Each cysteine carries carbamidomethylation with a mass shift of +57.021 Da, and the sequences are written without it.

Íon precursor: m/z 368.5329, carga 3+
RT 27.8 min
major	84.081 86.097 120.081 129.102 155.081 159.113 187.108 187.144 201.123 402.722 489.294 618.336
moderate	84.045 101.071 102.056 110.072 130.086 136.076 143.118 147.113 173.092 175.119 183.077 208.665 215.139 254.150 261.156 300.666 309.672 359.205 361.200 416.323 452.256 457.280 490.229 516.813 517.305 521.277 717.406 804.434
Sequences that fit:
1. EAVSVEWRK	firm
PTMs: none; Elemental formula: C49H78N14O15; Error: -0.2 ppm; Bond coverage: 6 of 8; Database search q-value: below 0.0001; From protein: Obscurin (Obscn, A2AAJ9); Species: Mus musculus; Observed mass: 1102.577 Da
Fragment annotation: y4 = 618.34; y6^2+ = 402.72; y3 = 489.29; y1-H2O = 129.10; K-NH3 immonium = 84.08; E-H2O immonium = 84.05; y5^2+ = 359.21; y1 = 147.11; b2-H2O = 183.08; y4-H2O^2+ = 300.67; y6 = 804.43; y7^2+ = 452.26; y5 = 717.41; a1 = 102.06; y1-NH3 = 130.09; y4^2+ = 309.67; a2 = 173.09

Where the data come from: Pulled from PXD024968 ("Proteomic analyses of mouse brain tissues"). Origin (species): Mus musculus. Cleaved with trypsin. How were the spectra acquired? On Q Exactive HF, using HCD.